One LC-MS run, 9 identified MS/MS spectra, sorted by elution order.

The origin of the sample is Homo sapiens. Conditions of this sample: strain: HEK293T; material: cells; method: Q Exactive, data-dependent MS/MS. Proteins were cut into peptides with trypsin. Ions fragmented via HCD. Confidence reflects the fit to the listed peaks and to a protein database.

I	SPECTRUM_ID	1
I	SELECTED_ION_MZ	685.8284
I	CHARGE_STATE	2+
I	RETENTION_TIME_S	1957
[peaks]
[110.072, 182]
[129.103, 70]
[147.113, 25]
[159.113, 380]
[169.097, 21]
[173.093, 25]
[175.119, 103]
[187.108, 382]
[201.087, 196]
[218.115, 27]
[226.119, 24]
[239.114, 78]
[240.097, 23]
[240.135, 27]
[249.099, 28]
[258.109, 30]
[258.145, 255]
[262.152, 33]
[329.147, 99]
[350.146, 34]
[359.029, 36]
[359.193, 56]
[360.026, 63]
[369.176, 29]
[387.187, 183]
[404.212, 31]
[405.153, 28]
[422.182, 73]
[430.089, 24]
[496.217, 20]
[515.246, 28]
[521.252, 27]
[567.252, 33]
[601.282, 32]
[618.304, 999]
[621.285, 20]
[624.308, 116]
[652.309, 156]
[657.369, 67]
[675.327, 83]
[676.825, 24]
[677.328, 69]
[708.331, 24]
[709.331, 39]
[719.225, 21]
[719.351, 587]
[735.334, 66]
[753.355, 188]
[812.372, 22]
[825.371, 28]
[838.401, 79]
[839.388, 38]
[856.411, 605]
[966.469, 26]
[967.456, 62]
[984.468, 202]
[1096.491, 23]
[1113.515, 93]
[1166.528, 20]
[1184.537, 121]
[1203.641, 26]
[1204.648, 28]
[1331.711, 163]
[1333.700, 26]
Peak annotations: 110.072 H immonium, 159.113 a2, 169.097 b2-H2O, 173.093 int(AE-CO), 175.119 y1, 187.108 b2, 201.087 int(AE), 239.114 int(HT), 240.097 int(EQ-H2O), 240.135 b3-H2O, 258.109 int(EQ), 258.145 b3, 262.152 y2, 329.147 int(AEQ), 359.193 a4, 369.176 b4-H2O, 387.187 b4, 405.153 y3-NH3, 422.182 y3, 496.217 int(EQHT), 515.246 b5, 521.252 y4, 601.282 y5-NH3, 618.304 y5, 624.308 a6, 652.309 b6, 676.825 precursor-H2O^2, 719.351 y6, 753.355 b7, 838.401 y7-H2O, 839.388 y7-NH3, 856.411 y7, 984.468 y8, 1096.491 y9-NH3, 1113.515 y9, 1166.528 y10-H2O
Sequence: SVAEQHTPVC(+57.02)SR (confidence 0.99)
Error: +1.0 ppm
Source protein: Histone-lysine N-methyltransferase 2D (KMT2D, O14686)
Species: Homo sapiens

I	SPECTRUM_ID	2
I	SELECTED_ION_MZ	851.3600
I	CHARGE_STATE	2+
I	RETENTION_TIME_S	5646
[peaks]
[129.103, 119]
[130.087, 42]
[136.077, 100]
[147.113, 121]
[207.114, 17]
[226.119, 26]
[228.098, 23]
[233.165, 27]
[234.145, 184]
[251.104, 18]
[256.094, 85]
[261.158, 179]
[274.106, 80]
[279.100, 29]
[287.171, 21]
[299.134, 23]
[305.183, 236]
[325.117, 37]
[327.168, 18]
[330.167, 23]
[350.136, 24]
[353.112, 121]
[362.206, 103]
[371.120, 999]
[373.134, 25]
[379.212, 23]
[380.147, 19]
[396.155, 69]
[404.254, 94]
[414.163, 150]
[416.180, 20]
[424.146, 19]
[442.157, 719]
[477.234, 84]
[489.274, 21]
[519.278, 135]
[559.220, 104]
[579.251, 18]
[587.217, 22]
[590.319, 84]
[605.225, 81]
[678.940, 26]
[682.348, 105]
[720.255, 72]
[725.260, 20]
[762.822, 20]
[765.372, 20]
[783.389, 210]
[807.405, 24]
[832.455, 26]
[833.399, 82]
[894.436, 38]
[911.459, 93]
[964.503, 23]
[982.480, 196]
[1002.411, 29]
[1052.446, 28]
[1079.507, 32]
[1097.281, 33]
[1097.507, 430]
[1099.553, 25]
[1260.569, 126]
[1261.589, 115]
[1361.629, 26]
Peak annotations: 129.103 y1-H2O, 130.087 y1-NH3, 136.077 Y immonium, 147.113 y1, 228.098 a3, 234.145 y2, 251.104 int(YD-CO), 256.094 b3, 274.106 int(SDA), 279.100 int(YD), 287.171 y3-H2O, 305.183 y3, 350.136 int(DAY), 353.112 b4-H2O, 371.120 b4, 380.147 int(TYD), 404.254 y4, 414.163 a5, 416.180 int(DAQT), 424.146 b5-H2O, 442.157 b5, 519.278 y5, 587.217 b6-H2O, 605.225 b6, 682.348 y6, 720.255 b7, 765.372 y7-H2O, 783.389 y7, 894.436 y8-NH3, 911.459 y8, 982.480 y9, 1079.507 y10-H2O, 1097.507 y10, 1260.569 y11
Sequence: (-17.03)-QGSDAYDAQTYDVASK (confidence 0.90)
Error: -6.5 ppm
Source protein: Midasin (MDN1, Q9NU22)
Species: Homo sapiens

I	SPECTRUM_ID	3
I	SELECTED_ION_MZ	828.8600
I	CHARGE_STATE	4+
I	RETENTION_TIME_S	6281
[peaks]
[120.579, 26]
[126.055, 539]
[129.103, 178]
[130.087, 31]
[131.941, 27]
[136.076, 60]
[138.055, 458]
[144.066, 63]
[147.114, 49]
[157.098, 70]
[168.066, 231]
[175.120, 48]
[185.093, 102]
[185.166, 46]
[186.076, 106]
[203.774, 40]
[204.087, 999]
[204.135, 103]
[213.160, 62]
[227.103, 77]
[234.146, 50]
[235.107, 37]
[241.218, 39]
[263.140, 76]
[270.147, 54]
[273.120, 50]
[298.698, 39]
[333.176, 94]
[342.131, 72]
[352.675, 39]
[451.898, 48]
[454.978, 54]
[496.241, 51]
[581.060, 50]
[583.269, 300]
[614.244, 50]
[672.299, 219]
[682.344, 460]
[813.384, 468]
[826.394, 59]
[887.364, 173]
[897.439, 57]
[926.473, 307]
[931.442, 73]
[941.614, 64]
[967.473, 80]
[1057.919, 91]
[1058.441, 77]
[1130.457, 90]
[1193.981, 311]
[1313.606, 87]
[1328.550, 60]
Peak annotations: 129.103 y1-H2O, 130.087 y1-NH3, 136.076 Y immonium, 147.114 y1, 157.098 a2, 185.093 b2, 204.135 y2, 227.103 int(PE), 273.120 int(SGQ), 333.176 y3, 342.131 int(PED), 496.241 y4, 583.269 y5, 614.244 int(PEDSGQ), 672.299 b6, 682.344 y6, 813.384 y7, 887.364 b15^2, 926.473 y8, 1057.919 b18^2, 1193.981 b21^2, 1313.606 y12
Sequence: SPEDSRPPKETDC(+57.02)C(+57.02)NPEDSGQLMVSYEGK (confidence 0.90)
Error: +2.8 ppm
Source protein: Non-lysosomal glucosylceramidase (GBA2, Q9HCG7)
Species: Homo sapiens

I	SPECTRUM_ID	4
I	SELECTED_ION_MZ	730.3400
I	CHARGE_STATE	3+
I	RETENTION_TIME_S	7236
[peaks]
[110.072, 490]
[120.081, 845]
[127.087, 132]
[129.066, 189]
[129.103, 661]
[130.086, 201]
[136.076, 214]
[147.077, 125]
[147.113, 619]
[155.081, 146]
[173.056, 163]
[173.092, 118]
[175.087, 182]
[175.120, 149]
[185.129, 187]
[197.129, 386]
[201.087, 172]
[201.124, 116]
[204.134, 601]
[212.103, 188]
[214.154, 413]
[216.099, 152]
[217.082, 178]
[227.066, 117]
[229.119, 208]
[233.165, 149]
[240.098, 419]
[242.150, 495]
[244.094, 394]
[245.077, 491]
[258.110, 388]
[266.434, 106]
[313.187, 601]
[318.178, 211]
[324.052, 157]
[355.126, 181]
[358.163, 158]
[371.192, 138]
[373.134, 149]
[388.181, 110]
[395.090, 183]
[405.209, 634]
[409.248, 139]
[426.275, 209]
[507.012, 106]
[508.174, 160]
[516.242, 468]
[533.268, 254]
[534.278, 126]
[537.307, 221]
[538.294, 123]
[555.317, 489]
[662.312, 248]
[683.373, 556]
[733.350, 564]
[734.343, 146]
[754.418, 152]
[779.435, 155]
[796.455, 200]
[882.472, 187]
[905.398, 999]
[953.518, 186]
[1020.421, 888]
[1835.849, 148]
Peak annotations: 129.103 y1-H2O, 130.086 y1-NH3, 147.113 y1, 173.056 int(DG), 173.092 int(AE-CO), 185.129 int(LA), 201.087 int(AE), 201.124 int(LD-CO), 204.134 y2, 214.154 a2, 216.099 int(QS), 217.082 int(DE-CO), 227.066 int(DE-H2O), 229.119 int(LD), 240.098 int(EQ-H2O), 242.150 b2, 244.094 int(QD), 245.077 int(DE), 258.110 int(EQ), 313.187 b3, 318.178 y3, 355.126 int(DEQ-H2O), 358.163 int(LDE), 371.192 int(LEQ), 373.134 int(DEQ), 388.181 y4-NH3, 405.209 y4, 409.248 b4-NH3, 426.275 b4, 516.242 y5-NH3, 533.268 y5, 537.307 b5-H2O, 538.294 b5-NH3, 555.317 b5, 662.312 y6, 683.373 b6, 733.350 y7, 779.435 b7-NH3, 796.455 b7, 905.398 y9, 1020.421 y10
Sequence: QLALEQLDEQDGDAEQSNGK as its M+1 isotope (confidence 0.90)
Source protein: Ubiquitin carboxyl-terminal hydrolase 48 (USP48, Q86UV5)
Species: Homo sapiens

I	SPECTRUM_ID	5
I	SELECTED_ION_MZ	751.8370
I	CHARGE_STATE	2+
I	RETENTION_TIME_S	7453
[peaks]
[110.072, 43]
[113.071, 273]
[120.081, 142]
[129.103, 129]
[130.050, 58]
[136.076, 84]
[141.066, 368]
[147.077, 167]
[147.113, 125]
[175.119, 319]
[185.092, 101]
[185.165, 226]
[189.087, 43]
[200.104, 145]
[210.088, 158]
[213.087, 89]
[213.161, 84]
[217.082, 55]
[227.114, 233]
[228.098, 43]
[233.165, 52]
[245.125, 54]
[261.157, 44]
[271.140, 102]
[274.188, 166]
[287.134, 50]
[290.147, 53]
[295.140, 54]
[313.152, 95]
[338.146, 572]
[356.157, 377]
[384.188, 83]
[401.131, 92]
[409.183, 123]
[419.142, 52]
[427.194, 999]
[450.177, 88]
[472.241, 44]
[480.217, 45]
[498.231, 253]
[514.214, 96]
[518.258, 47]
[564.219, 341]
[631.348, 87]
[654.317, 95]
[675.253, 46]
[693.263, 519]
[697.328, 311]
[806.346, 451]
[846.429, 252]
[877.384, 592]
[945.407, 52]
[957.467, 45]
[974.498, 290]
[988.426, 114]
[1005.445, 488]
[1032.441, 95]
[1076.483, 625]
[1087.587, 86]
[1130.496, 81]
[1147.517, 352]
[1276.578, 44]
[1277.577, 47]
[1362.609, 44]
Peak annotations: 113.071 a1, 141.066 b1, 175.119 y1, 200.104 a2, 210.088 b2-H2O, 228.098 b2, 271.140 int(QAA), 287.134 int(SQA), 290.147 y2, 338.146 b3-H2O, 356.157 b3, 409.183 b4-H2O, 427.194 b4, 450.177 y3, 480.217 b5-H2O, 498.231 b5, 564.219 y4, 675.253 y5-H2O, 693.263 y5, 697.328 b7, 806.346 y6, 877.384 y7, 988.426 y8-NH3, 1005.445 y8, 1076.483 y9, 1130.496 y10-NH3, 1147.517 y10, 1362.609 y12
Sequence: (+43.01)-PSQAAQAIENC(+57.02)DR (confidence 0.99)
Error: +1.0 ppm
Source protein: RNA-binding protein 45 (RBM45, Q8IUH3)
Species: Homo sapiens

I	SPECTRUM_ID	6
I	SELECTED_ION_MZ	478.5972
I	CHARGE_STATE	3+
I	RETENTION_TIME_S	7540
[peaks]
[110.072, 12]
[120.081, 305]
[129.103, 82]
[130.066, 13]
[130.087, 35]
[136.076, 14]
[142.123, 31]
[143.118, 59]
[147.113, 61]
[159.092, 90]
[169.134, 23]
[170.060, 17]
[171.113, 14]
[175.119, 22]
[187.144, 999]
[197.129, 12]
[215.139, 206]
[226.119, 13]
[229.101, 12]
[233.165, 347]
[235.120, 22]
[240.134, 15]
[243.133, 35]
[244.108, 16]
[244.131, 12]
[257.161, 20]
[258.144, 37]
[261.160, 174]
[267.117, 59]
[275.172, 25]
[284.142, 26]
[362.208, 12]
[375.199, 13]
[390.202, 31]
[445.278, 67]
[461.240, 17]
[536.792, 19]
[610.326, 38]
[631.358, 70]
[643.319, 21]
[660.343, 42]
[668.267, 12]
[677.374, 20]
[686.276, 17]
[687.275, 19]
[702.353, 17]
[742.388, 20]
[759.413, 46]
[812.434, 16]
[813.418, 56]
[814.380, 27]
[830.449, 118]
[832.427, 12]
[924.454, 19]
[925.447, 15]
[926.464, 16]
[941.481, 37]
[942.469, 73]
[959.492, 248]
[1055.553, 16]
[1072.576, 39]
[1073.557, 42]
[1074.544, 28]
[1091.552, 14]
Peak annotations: 120.081 F immonium, 129.103 y1-H2O, 130.087 y1-NH3, 143.118 int(AV-CO), 147.113 y1, 171.113 int(AV), 187.144 a2, 197.129 b2-H2O, 215.139 b2, 243.133 int(LE), 244.131 y2-NH3, 261.160 y2, 362.208 b3, 375.199 y3, 390.202 int(FLE), 461.240 int(FLEA), 536.792 y9^2, 610.326 y10^2, 643.319 y5-NH3, 660.343 y5, 742.388 y6-NH3, 759.413 y6, 812.434 y7-H2O, 813.418 y7-NH3, 830.449 y7, 941.481 y8-H2O, 942.469 y8-NH3, 959.492 y8, 1055.553 y9-NH3, 1072.576 y9
Sequence: TLFLEAVRENNK (confidence 0.99)
Error: +1.6 ppm
Source protein: Protein diaphanous homolog 2 (DIAPH2, O60879)
Species: Homo sapiens

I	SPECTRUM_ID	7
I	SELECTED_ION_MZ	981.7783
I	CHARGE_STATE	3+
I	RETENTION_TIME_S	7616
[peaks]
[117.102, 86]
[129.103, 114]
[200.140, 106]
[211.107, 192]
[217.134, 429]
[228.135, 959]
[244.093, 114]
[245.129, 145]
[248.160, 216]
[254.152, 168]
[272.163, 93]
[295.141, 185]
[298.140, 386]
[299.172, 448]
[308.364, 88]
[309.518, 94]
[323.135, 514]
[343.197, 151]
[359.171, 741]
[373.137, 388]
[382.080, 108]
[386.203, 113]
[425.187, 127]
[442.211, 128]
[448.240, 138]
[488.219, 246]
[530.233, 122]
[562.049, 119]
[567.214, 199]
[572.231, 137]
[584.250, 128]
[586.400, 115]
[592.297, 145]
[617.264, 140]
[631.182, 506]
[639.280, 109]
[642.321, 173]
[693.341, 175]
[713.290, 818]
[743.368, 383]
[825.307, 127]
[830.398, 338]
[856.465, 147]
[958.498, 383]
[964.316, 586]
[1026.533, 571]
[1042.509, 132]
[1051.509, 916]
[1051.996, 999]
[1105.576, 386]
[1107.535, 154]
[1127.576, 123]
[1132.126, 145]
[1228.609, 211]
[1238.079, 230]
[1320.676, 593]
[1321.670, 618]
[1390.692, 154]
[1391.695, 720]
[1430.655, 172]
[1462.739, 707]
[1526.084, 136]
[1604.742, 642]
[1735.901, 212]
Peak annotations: 129.103 y1-H2O, 295.141 a3, 298.140 int(EPA), 323.135 b3, 359.171 int(NPF), 373.137 int(NEE), 386.203 y3-H2O, 567.214 b5-NH3, 584.250 b5, 592.297 y5, 693.341 y6, 713.290 b6, 825.307 b7-NH3, 830.398 y7, 1026.533 y9, 1042.509 y20-H2O^2, 1051.509 y20^2, 1127.576 y10, 1228.609 y11, 1430.655 y13, 1604.742 y15
Sequence: (-17.03)-QNPFNEEPAETVSSSDTTPVHTTSQEK (confidence 0.90)
Error: +2.6 ppm
Source protein: Pleckstrin homology domain-containing family M member 2 (PLEKHM2, Q8IWE5)
Species: Homo sapiens
Likely interfering peptide: VQASLAANTFTITGHAETK, charge 2, m/z 980.51; its peaks: 228.135 b2, 248.160 y2, 299.172 b3, 448.240 y4, 642.321 y6, 743.368 y7, 1390.692 y13

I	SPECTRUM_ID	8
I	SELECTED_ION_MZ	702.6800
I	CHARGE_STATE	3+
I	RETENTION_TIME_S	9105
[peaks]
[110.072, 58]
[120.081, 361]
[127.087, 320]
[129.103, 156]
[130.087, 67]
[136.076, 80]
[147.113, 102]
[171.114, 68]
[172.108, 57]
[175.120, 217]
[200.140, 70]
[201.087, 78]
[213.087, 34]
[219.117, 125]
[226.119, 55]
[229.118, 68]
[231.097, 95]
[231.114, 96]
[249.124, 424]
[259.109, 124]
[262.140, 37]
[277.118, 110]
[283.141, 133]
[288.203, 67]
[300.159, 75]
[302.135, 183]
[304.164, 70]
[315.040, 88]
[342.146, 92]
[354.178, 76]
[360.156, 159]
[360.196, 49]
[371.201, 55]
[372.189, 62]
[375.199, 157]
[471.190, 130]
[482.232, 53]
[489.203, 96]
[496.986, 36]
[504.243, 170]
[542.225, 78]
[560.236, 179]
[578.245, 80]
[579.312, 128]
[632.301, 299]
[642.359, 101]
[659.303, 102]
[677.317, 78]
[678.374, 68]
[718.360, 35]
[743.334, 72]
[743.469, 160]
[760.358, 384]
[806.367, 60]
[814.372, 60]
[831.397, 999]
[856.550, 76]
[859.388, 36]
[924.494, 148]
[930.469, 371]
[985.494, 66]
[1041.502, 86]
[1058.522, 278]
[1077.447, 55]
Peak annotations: 120.081 F immonium, 171.114 int(AV), 175.120 y1, 201.087 int(EA), 213.087 int(TE-H2O), 229.118 int(VE), 231.097 int(TE), 249.124 a2, 259.109 b2-H2O, 277.118 b2, 302.135 int(TEA), 304.164 y2, 354.178 int(EAK(+43.01)-H2O), 360.156 b3-H2O, 372.189 int(EAK(+43.01)), 375.199 y3, 489.203 b4-H2O, 504.243 y4, 560.236 b5-H2O, 578.245 b5, 632.301 y5, 659.303 b6-H2O, 677.317 b6, 743.334 y6-NH3, 760.358 y6, 806.367 b7, 814.372 y7-NH3, 831.397 y7, 859.388 b8-H2O, 930.469 y8, 1041.502 y9-NH3, 1058.522 y9
Sequence: EFTEAVEAK(+43.01)QVAQQEAER (confidence 0.90)
Error: +7.4 ppm
Source protein: Prohibitin 1 (PHB1, P35232)
Species: Homo sapiens

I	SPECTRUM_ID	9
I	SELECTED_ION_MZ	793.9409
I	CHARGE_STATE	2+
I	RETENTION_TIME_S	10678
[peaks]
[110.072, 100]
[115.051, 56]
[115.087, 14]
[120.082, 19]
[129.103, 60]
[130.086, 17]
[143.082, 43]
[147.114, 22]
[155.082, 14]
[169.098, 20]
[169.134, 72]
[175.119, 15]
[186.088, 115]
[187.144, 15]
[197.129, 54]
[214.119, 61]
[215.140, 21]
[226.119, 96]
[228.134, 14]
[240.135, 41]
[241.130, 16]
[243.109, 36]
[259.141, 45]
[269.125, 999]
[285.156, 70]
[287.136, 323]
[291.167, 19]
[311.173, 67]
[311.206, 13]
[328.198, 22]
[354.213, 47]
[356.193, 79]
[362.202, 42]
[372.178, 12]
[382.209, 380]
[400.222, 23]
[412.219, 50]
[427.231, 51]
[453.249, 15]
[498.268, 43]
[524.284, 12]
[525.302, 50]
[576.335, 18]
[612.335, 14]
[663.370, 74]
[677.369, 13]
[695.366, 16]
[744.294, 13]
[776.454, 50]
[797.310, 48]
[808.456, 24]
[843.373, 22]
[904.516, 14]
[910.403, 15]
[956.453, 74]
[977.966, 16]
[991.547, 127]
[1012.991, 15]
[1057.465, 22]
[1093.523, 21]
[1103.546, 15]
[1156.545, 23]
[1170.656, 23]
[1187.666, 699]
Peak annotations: 115.051 b1, 129.103 y1-H2O, 130.086 y1-NH3, 147.114 y1, 169.134 int(PV-CO), 186.088 b2, 187.144 int(TI-CO), 197.129 int(PV), 215.140 int(TI), 259.141 a3, 269.125 b3-H2O, 287.136 b3, 291.167 y3, 362.202 y4, 382.209 b4-H2O, 400.222 b4, 412.219 int(PVSQ), 525.302 int(PVSQI), 576.335 y6, 612.335 int(PVSQIS), 663.370 y7, 776.454 y8, 904.516 y9, 991.547 y10, 1170.656 y12-NH3, 1187.666 y12
Sequence: (+43.01)-AATIPVSQISTIAGSK (confidence 0.99)
Error: -0.2 ppm
Source protein: mRNA export factor GLE1 (GLE1, Q53GS7)
Species: Homo sapiens